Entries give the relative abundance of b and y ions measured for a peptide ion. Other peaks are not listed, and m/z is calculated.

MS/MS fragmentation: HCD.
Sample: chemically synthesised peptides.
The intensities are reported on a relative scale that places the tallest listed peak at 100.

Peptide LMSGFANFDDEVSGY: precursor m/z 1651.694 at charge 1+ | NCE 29
425.203 19 y4
536.254 37 b5
721.334 77 b7
868.402 100 b8
931.368 34 y8
1045.411 29 y9
1098.456 66 b10
1116.448 22 y10
1227.499 95 b11
1326.567 69 b12

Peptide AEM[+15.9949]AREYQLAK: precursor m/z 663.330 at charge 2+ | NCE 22
147.113 79 y1
201.087 9 b2
218.150 88 y2
331.234 31 y3
498.216 62 b8++
554.758 86 b9++
563.290 87 y9++
590.277 47 b10++
622.356 22 y5
627.811 9 y10++
704.303 16 b6
867.367 10 b7
995.425 58 b8
1108.509 77 b9
1179.546 100 b10

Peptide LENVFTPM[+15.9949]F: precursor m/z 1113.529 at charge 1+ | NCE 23
243.134 1 b2
313.122 1 y2
357.177 2 b3
410.174 100 y3
456.245 4 b4
511.222 22 y4
603.314 3 b5
658.291 6 y5
704.361 24 b6
757.359 1 y6
801.414 1 b7
871.402 2 y7
948.450 2 b8
1000.444 1 y8

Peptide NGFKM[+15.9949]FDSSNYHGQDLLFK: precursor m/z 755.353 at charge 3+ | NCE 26
147.113 56 y1
172.072 22 b2
294.181 64 y2
319.140 47 b3
407.265 11 y3
479.261 49 y8++
520.349 43 y4
560.793 20 y9++
572.740 10 b10++
594.270 7 b5
654.272 11 b11++
704.846 100 y12++
722.801 45 b12++
762.360 19 y13++
763.435 19 y6
820.456 86 y7
835.894 48 y14++
856.366 42 b7
872.855 64 b15++
909.412 61 y15++
929.397 38 b16++
957.515 41 y8
973.459 57 y16++
985.939 83 b17++
1059.473 33 b18++
1307.536 11 b11

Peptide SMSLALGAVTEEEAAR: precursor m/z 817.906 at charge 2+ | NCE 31
175.119 11 y1
219.080 13 b2
246.156 2 y2
306.112 13 b3
317.193 7 y3
419.196 5 b4
446.236 7 y4
490.233 9 b5
575.278 9 y5
603.317 2 b6
704.321 8 y6
805.369 28 y7
904.437 23 y8
931.492 1 b10
975.474 22 y9
1032.496 100 y10
1145.580 42 y11
1216.617 25 y12
1416.733 3 y14

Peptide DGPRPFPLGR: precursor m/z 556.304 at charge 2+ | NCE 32
175.119 5 y1
345.224 1 y3
384.195 1 b7++
426.210 1 b4
442.277 1 y4
498.791 100 y9++
670.331 2 b6
686.398 8 y6
880.468 1 b8
937.489 1 b9

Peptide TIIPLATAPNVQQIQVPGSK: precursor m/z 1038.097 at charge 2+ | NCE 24
147.113 1 y1
215.139 26 b2
234.145 1 y2
291.166 1 y3
328.223 10 b3
388.219 87 y4
425.276 4 b4
487.287 9 y5
538.360 3 b5
599.333 1 y11++
609.397 11 b6
615.346 8 y6
647.859 2 y12++
683.378 1 y13++
710.445 6 b7
728.430 3 y7
733.902 1 y14++
769.420 2 y15++
781.482 13 b8
825.962 1 y16++
856.489 3 y8
874.489 100 y17++
878.535 1 b9
931.031 13 y18++
984.547 4 y9
992.578 1 b10
1083.616 1 y10
1091.646 1 b11
1197.659 1 y11
1219.704 1 b12
1294.711 47 y12
1347.763 1 b13
1365.749 10 y13
1460.847 1 b14
1466.796 11 y14
1537.833 4 y15
1588.906 1 b15
1650.917 1 y16
1687.974 6 b16
1747.970 8 y17

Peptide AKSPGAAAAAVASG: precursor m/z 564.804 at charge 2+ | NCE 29
163.071 100 y2
200.139 22 b2
234.108 43 y3
287.171 13 b3
327.682 4 b8++
333.177 7 y4
363.201 25 b9++
384.224 10 b4
398.719 50 b10++
404.214 3 y5
441.246 3 b5
448.253 43 b11++
483.772 21 b12++
512.283 10 b6
527.288 12 b13++
546.288 2 y7
583.320 13 b7
617.325 1 y8
654.357 14 b8
725.394 22 b9
796.431 62 b10
842.437 6 y11
895.500 61 b11
929.469 2 y12
966.537 39 b12

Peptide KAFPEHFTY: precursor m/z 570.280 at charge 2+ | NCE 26
182.081 94 y1
200.139 17 b2
283.129 59 y2
347.208 26 b3
355.685 33 b6++
429.219 46 b7++
430.197 10 y3
479.743 100 b8++
567.256 18 y4
573.303 12 b5
710.362 63 b6
793.352 73 y6
857.430 43 b7
940.420 75 y7
958.478 20 b8

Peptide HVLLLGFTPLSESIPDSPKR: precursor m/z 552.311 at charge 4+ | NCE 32
175.119 8 y1
237.135 15 b2
244.153 2 y4++
288.697 2 b5++
317.208 3 b6++
350.193 39 y6++
390.742 2 b7++
400.267 5 y3
406.735 3 y7++
441.266 16 b8++
442.574 43 y12+++
450.251 5 y8++
463.303 21 b4
476.256 4 y13+++
487.299 30 y4
558.288 23 y10++
576.387 14 b5
602.326 9 y5
614.830 8 y11++
633.408 50 b6
663.357 56 y12++
699.378 100 y6
713.880 8 y13++
780.477 26 b7
812.462 6 y7
881.524 9 b8
899.495 13 y8
1028.537 5 y9
1115.569 18 y10
1228.653 5 y11

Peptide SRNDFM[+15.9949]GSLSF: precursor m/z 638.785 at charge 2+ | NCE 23
166.086 26 y1
244.140 2 b2
253.118 100 y2
358.183 1 b3
366.202 10 y3
384.161 2 b6++
412.671 2 b7++
453.234 2 y4
456.187 23 b8++
473.210 4 b4
510.256 7 y5
512.729 23 b9++
556.245 82 b10++
620.279 10 b5
657.291 4 y6
767.314 23 b6
804.360 1 y7
824.336 8 b7
911.368 33 b8
1024.452 89 b9
1033.430 1 y9
1111.484 19 b10